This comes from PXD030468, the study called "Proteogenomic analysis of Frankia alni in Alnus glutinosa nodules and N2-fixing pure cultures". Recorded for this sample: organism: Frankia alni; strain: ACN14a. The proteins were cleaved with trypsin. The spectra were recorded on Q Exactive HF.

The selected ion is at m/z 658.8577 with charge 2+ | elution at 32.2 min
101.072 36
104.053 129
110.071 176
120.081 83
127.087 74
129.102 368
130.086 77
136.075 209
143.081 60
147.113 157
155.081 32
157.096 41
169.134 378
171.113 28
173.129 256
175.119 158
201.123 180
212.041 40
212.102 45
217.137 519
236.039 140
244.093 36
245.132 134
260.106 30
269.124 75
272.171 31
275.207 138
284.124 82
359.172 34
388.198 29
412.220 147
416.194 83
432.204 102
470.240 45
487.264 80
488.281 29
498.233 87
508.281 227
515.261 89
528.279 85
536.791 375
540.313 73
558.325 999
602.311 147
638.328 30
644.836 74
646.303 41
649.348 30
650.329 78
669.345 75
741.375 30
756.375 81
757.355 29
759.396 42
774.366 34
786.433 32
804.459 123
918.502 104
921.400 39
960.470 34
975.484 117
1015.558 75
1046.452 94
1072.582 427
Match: IMGPNFVPGEKK 0.99
PTMs: none
Chemical formula: C60H97N15O16S
Calculated mass: 1315.6958 Da
Residues whose order the peaks leave open: F6-V7, P8-E10
Interpreted peaks: immonium M at 104.053 | immonium F at 120.081 | internal GP-CO at 127.087 | y1-H2O at 129.102 | y1-NH3 at 130.086 | y1 at 147.113 | internal GP at 155.081 | internal PN at 212.102 | a2 at 217.137 | b2 at 245.132 | internal GPN at 269.124 | y2 at 275.207 | internal PGE at 284.124 | internal PNF at 359.172 | internal PGEK at 412.220 | internal GPNF at 416.194 | y9++ at 508.281 | y10-NH3++ at 528.279 | y10++ at 536.791 | y5-H2O at 540.313 | y5 at 558.325 | y11++ at 602.311 | b7-H2O at 741.375 | y7 at 804.459 | y8 at 918.502 | y9 at 1015.558 | y10 at 1072.582